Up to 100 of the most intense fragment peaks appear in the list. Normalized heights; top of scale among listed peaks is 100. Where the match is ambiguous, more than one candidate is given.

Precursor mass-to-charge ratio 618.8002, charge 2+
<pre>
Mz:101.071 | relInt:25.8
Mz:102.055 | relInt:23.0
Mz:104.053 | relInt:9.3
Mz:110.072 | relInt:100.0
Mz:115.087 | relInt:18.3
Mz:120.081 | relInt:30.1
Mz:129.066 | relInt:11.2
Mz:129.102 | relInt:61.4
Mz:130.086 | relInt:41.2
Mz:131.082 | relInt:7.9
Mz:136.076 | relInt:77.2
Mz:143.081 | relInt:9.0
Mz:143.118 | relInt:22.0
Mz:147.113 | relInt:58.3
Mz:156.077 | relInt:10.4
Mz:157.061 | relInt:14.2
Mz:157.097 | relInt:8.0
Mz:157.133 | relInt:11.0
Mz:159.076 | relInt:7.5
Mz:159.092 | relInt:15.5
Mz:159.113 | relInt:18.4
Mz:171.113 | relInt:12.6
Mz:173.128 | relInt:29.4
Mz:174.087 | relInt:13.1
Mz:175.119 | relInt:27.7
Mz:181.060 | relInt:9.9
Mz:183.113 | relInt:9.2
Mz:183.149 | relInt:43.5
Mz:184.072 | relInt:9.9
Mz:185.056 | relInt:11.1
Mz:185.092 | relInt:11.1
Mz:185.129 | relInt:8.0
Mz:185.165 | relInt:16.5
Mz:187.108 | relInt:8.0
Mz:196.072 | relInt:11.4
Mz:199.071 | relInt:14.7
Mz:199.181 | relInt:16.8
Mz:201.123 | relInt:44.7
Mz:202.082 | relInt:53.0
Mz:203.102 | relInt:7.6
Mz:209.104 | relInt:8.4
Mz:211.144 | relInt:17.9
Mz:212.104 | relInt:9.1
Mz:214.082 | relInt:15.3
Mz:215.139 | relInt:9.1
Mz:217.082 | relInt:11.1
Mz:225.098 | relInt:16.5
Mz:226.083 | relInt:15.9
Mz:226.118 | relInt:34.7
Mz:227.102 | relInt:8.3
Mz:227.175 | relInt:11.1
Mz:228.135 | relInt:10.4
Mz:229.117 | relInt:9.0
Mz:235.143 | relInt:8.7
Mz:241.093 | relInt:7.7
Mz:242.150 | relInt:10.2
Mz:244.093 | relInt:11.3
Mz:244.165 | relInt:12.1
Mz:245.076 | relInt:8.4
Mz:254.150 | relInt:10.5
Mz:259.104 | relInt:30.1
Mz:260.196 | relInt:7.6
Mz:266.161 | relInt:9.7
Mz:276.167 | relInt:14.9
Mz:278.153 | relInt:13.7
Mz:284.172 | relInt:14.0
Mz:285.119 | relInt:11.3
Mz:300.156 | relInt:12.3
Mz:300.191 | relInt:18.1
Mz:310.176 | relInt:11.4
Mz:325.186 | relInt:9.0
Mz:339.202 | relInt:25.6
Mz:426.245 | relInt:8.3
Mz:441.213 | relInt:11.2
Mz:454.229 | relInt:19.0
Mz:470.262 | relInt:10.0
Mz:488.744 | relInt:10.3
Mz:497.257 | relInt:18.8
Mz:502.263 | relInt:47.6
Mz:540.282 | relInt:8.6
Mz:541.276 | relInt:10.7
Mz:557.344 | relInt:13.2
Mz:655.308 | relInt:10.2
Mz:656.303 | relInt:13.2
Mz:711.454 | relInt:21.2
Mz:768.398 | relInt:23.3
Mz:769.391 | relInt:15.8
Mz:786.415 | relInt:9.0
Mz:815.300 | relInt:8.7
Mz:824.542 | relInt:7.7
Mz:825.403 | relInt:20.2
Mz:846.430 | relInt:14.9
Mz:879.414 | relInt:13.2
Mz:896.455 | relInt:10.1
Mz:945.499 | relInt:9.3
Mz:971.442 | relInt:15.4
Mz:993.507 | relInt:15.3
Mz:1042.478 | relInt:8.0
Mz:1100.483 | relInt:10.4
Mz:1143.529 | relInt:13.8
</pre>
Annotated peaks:
147.113  y1
278.153  y2
441.213  y3
540.282  y4
655.308  y5
768.398  y6
896.455  y7
993.507  y8
497.257  y8^2+
244.093  b2
129.102  y1-H2O
130.086  y1-NH3
488.744  y8-NH3^2+
226.083  b2-H2O
102.055  a1
339.202  internal PQL
454.229  internal PQLD
101.071  imm. Q
104.053  imm. M
136.076  imm. Y
Ranking:
* ENPQLDVYMK (prob. 0.99)
Modified residues: none
Molecular formula: C54H85N13O18S
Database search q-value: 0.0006
Neutral mass: 1235.586 Da
Residues the ladder does not order: E1-N2

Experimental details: The sample was obtained from Drosophila melanogaster. Proteins were subjected to digestion with trypsin. Note that the data were acquired on Q Exactive with HCD fragmentation.